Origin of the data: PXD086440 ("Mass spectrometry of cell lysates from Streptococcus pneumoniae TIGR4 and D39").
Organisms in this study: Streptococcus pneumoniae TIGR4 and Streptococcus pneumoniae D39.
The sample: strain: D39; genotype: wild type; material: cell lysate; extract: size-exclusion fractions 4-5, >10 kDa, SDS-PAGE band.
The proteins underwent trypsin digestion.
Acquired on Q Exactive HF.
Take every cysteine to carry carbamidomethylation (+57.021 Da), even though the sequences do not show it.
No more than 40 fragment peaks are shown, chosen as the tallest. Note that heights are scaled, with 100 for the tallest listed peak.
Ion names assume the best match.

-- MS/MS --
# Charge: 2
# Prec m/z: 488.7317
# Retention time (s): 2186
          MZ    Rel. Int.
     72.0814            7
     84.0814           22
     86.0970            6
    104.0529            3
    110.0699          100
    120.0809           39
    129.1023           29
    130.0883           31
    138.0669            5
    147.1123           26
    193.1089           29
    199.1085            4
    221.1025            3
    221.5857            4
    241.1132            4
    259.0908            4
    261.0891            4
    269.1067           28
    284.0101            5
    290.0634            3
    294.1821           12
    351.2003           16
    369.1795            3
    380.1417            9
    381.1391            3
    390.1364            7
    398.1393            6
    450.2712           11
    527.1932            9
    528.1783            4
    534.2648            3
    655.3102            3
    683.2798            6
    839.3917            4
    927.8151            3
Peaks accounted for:
| m/z | ion |
|---|---|
| 147.1123 | y1+ +K |
| 294.1821 | y2+ +F |
| 351.2003 | y3+ +G |
| 450.2712 | y4+ +V |
| 839.3917 | y7+ +MEE |
| 269.1067 | b2+ +HM |
| 527.1932 | b4+ +EE |
| 683.2798 | b6+ +VG |
| 129.1023 | y1-H2O+ |
| 130.0883 | y1-NH3+ |
| 380.1417 | b3-H2O+ |
| 241.1132 | a2+ |
| 259.0908 | internal EE |
| 261.0891 | internal ME |
| 72.0814 | Imm-V |
| 84.0814 | Imm-K-NH3 |
| 104.0529 | Imm-M |
| 110.0699 | Imm-H |
| 120.0809 | Imm-F |
Peptide: HMEEVGFK
Conf.: very strong
Alternatives: none found
Calculated mass: 975.4484 Da
Error: +0.5 ppm
Protein match: Glutamine synthetase (glnA, A0A0H2ZNI4)
Position in protein: 119-126
Protein's organism: Streptococcus pneumoniae
Observed mass: 975.449 Da
Residues whose order the peaks leave open: none